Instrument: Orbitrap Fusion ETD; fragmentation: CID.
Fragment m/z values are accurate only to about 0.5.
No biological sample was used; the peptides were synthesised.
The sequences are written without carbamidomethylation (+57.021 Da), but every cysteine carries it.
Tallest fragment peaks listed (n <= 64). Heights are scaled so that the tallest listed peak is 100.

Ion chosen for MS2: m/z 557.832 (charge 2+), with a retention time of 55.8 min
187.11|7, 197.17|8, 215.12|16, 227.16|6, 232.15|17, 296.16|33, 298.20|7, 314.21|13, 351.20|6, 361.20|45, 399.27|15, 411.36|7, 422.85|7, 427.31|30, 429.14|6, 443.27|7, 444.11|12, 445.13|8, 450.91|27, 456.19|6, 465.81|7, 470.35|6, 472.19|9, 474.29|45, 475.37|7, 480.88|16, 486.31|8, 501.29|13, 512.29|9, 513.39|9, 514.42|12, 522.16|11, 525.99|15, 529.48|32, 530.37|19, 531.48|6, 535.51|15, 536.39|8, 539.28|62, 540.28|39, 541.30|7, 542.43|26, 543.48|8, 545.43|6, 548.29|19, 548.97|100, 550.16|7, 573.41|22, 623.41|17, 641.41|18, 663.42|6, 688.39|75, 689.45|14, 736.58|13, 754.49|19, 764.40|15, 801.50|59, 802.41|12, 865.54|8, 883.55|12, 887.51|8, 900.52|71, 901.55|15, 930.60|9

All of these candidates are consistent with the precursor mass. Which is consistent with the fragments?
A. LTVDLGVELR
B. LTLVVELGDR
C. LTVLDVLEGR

C fits best. Looking at matched b and y ions, we get 9 for A, 7 for B and 16 for C.

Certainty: confident, 99%
Matched peaks: a2 187.11, b2-H2O 197.17, b2 215.12, y2 232.15, b3-H2O 296.16, b3 314.21, y3 361.20, a4 399.27, b4 427.31, y8^2 450.91, y4-H2O 456.19, y4 474.29, y4 iso1 475.37, y9^2 501.29, b5 542.43, b5 iso1 543.48, precursor-H2O^2 548.97, y5 573.41, b6-H2O 623.41, b6 641.41, y6 688.39, y6 iso1 689.45, b7-H2O 736.58, b7 754.49, y7 801.50, y7 iso1 802.41, b8-H2O 865.54, b8 883.55, y8 900.52, y8 iso1 901.55